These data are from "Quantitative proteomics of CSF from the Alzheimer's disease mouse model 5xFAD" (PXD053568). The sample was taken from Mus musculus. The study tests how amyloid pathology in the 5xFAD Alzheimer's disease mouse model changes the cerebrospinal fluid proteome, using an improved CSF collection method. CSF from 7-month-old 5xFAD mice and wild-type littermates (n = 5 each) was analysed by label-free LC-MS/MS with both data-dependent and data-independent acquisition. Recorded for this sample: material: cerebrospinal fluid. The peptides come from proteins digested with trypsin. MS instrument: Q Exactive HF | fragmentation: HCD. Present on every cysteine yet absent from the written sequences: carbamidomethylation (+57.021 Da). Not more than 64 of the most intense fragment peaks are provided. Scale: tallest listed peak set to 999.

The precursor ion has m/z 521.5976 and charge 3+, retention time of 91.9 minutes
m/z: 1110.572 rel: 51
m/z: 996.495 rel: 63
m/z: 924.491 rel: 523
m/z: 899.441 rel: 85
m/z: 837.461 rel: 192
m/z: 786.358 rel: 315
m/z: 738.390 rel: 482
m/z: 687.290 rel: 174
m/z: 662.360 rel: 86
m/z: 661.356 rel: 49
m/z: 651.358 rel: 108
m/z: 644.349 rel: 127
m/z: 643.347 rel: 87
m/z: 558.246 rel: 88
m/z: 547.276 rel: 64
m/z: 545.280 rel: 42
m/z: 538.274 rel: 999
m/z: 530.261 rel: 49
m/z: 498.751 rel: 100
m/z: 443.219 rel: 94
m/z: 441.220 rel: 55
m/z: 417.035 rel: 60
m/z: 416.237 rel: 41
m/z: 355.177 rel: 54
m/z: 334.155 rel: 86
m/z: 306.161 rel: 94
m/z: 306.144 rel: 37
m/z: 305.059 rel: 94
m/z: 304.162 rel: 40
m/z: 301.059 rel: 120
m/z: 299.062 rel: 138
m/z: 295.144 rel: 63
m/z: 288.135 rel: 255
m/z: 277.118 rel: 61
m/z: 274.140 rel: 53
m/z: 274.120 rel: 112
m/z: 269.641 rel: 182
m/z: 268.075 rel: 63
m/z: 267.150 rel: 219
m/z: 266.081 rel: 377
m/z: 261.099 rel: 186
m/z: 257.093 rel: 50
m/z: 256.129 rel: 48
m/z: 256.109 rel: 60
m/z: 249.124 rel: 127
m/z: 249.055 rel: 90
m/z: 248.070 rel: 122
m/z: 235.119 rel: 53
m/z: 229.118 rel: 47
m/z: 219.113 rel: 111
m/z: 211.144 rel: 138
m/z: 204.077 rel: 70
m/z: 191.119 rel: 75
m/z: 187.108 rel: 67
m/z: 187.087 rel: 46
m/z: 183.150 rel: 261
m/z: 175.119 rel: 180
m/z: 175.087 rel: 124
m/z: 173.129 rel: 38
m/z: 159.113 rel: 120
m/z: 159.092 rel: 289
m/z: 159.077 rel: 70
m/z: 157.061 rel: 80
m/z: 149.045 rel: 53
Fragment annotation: y1 +R at 175.119 | y2 +E at 304.162 | y3 +H at 441.220 | y4 +P at 538.274 | y4^2 at 269.641 | y5 +I at 651.358 | y6 +S at 738.390 | y7 +V at 837.461 | y8 +S at 924.491 | y9 +W at 1110.572 | b2 +GT at 159.077 | b3 +F at 306.144 | y9-17^2 at 547.276 | b3-18 at 288.135 | internal SV-28 at 159.113 | internal IP-28 at 183.150 | internal SV at 187.108 | internal IP at 211.144 | internal PH at 235.119 | internal TF at 249.124 | internal WS-18 at 256.109 | internal SVS-18 at 256.129 | internal FF-28 at 267.150 | internal WS at 274.120 | internal SVS at 274.140 | internal FF at 295.144 | internal FW-28 at 306.161 | internal FW at 334.155 | imm W at 159.092
ID: GTFFWSVSIPHER
Probability: 0.99
PTMs: none
Chemical formula: C74H103N19O19
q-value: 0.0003
Species: Mus musculus
Neutral mass: 1561.771 Da
Order not fixed by the main ion series: G1-T2